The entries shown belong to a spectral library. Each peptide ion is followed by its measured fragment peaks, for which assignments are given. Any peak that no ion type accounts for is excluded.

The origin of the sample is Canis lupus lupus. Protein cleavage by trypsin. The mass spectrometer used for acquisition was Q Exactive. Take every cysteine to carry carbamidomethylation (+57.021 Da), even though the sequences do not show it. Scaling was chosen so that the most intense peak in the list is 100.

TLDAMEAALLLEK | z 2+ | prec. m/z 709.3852
104.053;8 <immonium M>,129.102;20 <y1-H2O>,147.112;9 <y1>,157.133;5 <AL-CO internal>,
185.128;6 <AL internal>,187.144;100 <a2>,215.138;29 <b2>,227.175;4 <LL internal>,
229.117;5 <LD internal>,243.133;5 <LE internal>,256.165;5 <AAL internal>,258.143;5 <y2-H2O>,
276.154;6 <y2>,300.155;5 <LDA internal>,330.164;32 <b3>,389.238;10 <y3>,
401.204;7 <b4>,502.320;9 <y4>,615.408;11 <y5>,686.442;10 <y6>,
757.478;14 <y7>,916.441;5 <b9>,1017.562;16 <y9>,1088.591;15 <y10>,
1203.627;34 <y11>
Estimated probability: 99%

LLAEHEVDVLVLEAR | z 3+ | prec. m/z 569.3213
158.092;6 <y1-NH3>,175.118;18 <y1>,185.164;19 <VL-CO internal>,199.179;26 <a2>,
213.158;10 <VL internal>,227.174;12 <b2>,229.130;6 <y2-NH3>,246.155;43 <y2>,
267.108;8 <EH internal>,338.144;7 <AEH internal>,358.171;3 <y3-NH3>,375.196;36 <y3>,
454.227;8 <b8 2+>,467.186;8 <AEHE internal>,471.254;4 <y4-NH3>,481.198;7 <HEVD internal>,
488.280;97 <y4>,564.309;8 <b5>,587.348;100 <y5>,640.348;13 <y11 2+>,
693.352;18 <b6>,700.432;36 <y6>,740.392;13 <y13 2+>,792.420;11 <b7>,
796.929;5 <y14 2+>,799.502;8 <y7>,889.432;3 <b8-H2O>,907.447;75 <b8>,
914.524;14 <y8>,978.524;8 <a9>,1006.515;69 <b9>,1013.597;13 <y9>,
1119.598;21 <b10>,1142.637;10 <y10>
Estimated probability: 99%

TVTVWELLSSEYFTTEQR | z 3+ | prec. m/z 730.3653
159.091;18 <immonium W>,173.128;83 <a2>,175.119;17 <y1>,183.113;6 <b2-H2O>,
201.123;36 <b2>,227.175;5 <LL internal>,284.160;21 <b3-H2O>,286.152;9 <y2-NH3>,
302.171;14 <b3>,303.177;30 <y2>,316.128;21 <WE internal>,383.228;14 <b4-H2O>,
387.201;5 <TVW internal>,401.237;6 <b4>,415.197;9 <y3-NH3>,429.213;12 <WEL internal>,
432.221;13 <y3>,516.244;12 <y4-NH3>,533.269;33 <y4>,569.304;5 <b5-H2O>,
616.302;5 <y5-H2O>,617.288;6 <y5-NH3>,634.314;88 <y5>,698.351;12 <b6-H2O>,
716.360;15 <b6>,763.380;7 <y6-H2O>,781.384;100 <y6>,811.432;17 <b7-H2O>,
829.446;14 <b7>,924.517;7 <b8-H2O>,926.446;5 <y7-H2O>,944.445;66 <y7>,
1029.549;6 <b9>,1055.484;6 <y8-H2O>,1073.494;16 <y8>,1160.510;23 <y9>,
1229.541;9 <y10-H2O>,1247.555;41 <y10>,1360.631;16 <y11>
Estimated probability: 99%

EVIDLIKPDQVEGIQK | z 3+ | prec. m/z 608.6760
129.102;68 <y1-H2O>,130.086;14 <y1-NH3>,147.112;12 <y1>,201.123;91 <a2>,
211.107;11 <b2-H2O>,229.117;66 <b2>,242.185;12 <IK internal>,257.160;7 <y2-H2O>,
258.144;12 <y2-NH3>,275.170;11 <y2>,324.189;8 <b3-H2O>,342.201;30 <b3>,
439.218;16 <b4-H2O>,445.276;16 <y4>,507.269;9 <y9 2+>,552.298;5 <b5-H2O>,
562.800;7 <y10-NH3 2+>,571.312;37 <y10 2+>,574.319;15 <y5>,627.856;9 <y11 2+>,
673.391;8 <y6>,684.399;9 <y12 2+>,741.909;38 <y13 2+>,784.417;5 <y7-NH3>,
798.451;23 <y14 2+>,801.446;6 <y7>,916.472;5 <y8>,995.509;6 <y9-H2O>,
996.503;7 <y9-NH3>,1013.522;100 <y9>,1141.621;16 <y10>
Estimated probability: 99%

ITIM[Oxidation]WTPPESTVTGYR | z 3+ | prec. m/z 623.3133
136.075;18 <immonium Y>,159.091;12 <immonium W>,173.127;13 <TV-CO internal>,175.118;23 <y1>,
187.144;13 <a2>,195.112;9 <PP internal>,199.107;8 <TP internal>,201.123;12 <TV internal>,
215.138;21 <b2>,227.102;11 <PE internal>,261.125;14 <IM[Oxidation] internal>,288.133;8 <WT internal>,
310.211;8 <b3-H2O>,324.154;27 <PPE internal>,334.121;14 <M[Oxidation]W internal>,362.174;9 <TIM[Oxidation] internal>,
395.201;29 <y3>,417.156;7 <M[Oxidation]WT-H2O internal>,435.168;10 <M[Oxidation]WT internal>,475.257;10 <b4>,
496.249;100 <y4>,505.250;14 <y9 2+>,544.772;8 <y10-H2O 2+>,548.250;11 <TIM[Oxidation]W internal>,
553.775;63 <y10 2+>,595.319;50 <y5>,696.365;26 <y6>,744.375;26 <b6-H2O>,
762.386;28 <b6>,783.398;64 <y7>,894.429;15 <y8-H2O>,912.440;30 <y8>,
1009.492;58 <y9>,1106.540;27 <y10>
Estimated probability: 99%

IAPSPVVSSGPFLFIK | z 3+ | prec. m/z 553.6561
120.081;89 <immonium F>,129.102;37 <y1-H2O>,130.086;32 <y1-NH3>,147.112;47 <y1>,
155.081;26 <GP internal>,157.133;98 <a2>,167.081;23 <PS-H2O internal>,169.133;48 <PV-CO internal>,
185.091;32 <PS internal>,185.128;64 <b2>,197.128;60 <PV internal>,260.196;23 <y2>,
261.159;21 <FL internal>,296.196;32 <PVV internal>,302.148;41 <GPF internal>,369.212;20 <b4>,
381.211;100 <PSPV internal>,382.737;45 <y6 2+>,407.262;32 <y3>,466.264;20 <b5>,
480.280;36 <PSPVV internal>,520.350;32 <y4>,565.337;68 <b6>,667.414;23 <y5>,
764.469;36 <y6>,821.494;77 <y7>,908.521;52 <y8>,995.559;84 <y9>,
1094.620;35 <y10>
Estimated probability: 99%